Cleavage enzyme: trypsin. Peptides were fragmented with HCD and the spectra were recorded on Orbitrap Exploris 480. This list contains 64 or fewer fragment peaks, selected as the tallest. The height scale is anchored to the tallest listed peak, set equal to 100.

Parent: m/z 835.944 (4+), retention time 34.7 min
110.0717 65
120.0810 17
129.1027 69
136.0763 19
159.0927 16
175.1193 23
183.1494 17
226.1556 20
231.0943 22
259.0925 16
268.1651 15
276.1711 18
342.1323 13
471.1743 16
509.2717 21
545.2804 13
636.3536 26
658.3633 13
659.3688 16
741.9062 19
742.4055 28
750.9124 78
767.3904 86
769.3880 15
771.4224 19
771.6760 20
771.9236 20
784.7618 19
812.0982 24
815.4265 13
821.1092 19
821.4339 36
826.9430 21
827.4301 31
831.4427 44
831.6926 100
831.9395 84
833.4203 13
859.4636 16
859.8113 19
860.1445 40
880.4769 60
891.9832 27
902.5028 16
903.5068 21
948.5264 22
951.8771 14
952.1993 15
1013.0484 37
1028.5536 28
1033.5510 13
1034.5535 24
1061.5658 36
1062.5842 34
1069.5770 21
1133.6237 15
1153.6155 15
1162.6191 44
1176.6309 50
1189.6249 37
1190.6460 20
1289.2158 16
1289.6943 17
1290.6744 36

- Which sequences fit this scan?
  EETEFKPKPMVEIGGRPVLWHIMNIYAR [0.99]

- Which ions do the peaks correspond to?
  y1	175.1193
y5	636.3536
y6	767.3904
y7	880.4769
y8^2+	509.2717
y15^2+	891.9832
y16^2+	948.5264
y17^2+	1013.0484
y18^2+	1062.5842
y20^2+	1176.6309
y20^3+	784.7618
y22^2+	1289.2158
y22^3+	859.8113
y23^3+	902.5028
y26^4+	771.4224
b2	259.0925
b19^2+	1069.5770
b20^2+	1162.6191
b21^3+	821.1092
b3-18	342.1323
b4-18	471.1743
b20-18^2+	1153.6155
a2	231.0943
precursor-18^4+	831.4427
precursor-17^4+	831.6926
internal-KP	226.1556
internal-FK	276.1711
imm H	110.0717
imm F	120.0810
imm Y	136.0763
imm W	159.0927
y26^4+ isotope	771.6760
y26^4+ 2nd isotope	771.9236
precursor-17^4+ isotope	831.9395
y22^3+ isotope	860.1445
Further peaks fit a co-eluting peptide: GLPLTGAGTLMVQGDLK, charge 2, m/z 835.97; its peaks: b3 268.1651, y8 903.5068, y10 1061.5658, y12 1189.6249, y13 1290.6744